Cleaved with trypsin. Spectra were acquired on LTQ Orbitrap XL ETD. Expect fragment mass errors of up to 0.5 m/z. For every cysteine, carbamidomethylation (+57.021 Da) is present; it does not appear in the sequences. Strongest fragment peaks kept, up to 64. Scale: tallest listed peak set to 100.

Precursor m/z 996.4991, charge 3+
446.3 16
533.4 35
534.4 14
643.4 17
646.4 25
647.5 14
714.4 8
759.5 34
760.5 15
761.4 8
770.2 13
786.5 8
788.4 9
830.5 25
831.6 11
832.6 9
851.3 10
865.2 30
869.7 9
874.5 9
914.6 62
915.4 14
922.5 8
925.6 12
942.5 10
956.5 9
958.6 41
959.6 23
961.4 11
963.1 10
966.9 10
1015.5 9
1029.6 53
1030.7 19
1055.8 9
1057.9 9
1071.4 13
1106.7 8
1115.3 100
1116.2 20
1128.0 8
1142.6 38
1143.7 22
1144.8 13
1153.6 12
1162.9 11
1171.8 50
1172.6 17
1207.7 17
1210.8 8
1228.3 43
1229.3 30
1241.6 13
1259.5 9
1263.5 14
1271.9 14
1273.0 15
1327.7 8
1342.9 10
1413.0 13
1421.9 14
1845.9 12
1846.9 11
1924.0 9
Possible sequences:
1. EVASQANDQAGDGTTT(+27.99)ATVLAQAIISEGLK (confidence 10%)
2. EVASQANDQAGDGTT(+27.99)TATVLAQAIISEGLK (confidence 10%)
3. EVASQANDQAGDGT(+27.99)TTATVLAQAIISEGLK (confidence 10%)
Same sequence; the site is what is uncertain.
Annotated peaks, taking the likeliest candidate:
446.3	y4
533.4	y5
534.4	y5 iso1
646.4	y6
714.4	b15-H2O++
759.5	y7
760.5	y7 iso1
830.5	y8
831.6	y8 iso1
865.2	b18-H2O++
914.6	b19-H2O++
958.6	y9
959.6	y9 iso1
1015.5	b21++
1029.6	y10
1030.7	y10 iso1
1071.4	b11
1115.3	b23++
1142.6	y11
1143.7	y11 iso1
1171.8	b24++
1228.3	b25++
1241.6	y12
1271.9	b26++
1342.9	y13
1845.9	b19
1846.9	b19 iso1